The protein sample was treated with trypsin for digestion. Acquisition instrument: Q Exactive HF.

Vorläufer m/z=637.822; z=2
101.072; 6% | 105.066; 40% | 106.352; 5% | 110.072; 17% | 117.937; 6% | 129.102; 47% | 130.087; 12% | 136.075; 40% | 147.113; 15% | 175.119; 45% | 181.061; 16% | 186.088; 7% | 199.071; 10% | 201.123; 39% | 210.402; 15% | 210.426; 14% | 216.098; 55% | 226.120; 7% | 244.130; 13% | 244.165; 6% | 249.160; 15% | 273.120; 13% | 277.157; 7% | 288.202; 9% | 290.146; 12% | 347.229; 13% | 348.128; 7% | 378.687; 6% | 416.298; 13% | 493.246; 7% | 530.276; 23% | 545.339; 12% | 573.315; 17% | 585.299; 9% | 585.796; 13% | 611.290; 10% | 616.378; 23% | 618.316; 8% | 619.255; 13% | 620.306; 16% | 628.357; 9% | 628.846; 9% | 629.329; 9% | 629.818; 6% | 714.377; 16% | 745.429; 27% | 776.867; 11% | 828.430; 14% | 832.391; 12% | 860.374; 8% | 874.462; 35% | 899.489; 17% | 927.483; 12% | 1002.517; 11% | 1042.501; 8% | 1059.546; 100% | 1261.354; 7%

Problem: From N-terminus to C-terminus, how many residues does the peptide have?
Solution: 11 residues long.

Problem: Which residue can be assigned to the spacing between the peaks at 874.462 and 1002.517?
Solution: The residue matching the gap of 128.055 is glutamine (Q), residue mass 128.059.

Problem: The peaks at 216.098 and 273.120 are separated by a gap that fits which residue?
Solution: They sit 57.022 apart, and that matches glycine (G) (residue mass 57.021).

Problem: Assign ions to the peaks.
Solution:
1059.546 → y(9)
216.098 → b(2)
175.119 → y(1)
874.462 → y(7)
530.276 → y(9)^2
616.378 → y(5)
585.796 → y(10)-NH3^2
416.298 → y(3)
273.120 → b(3)
545.339 → y(4)
1002.517 → y(8)
199.071 → b(2)-NH3
585.299 → y(10)-H2O^2
288.202 → y(2)
186.088 → QG internal
101.072 → immonium Q

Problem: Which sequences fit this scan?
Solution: {"SQGQEEAEKLR": "99%"}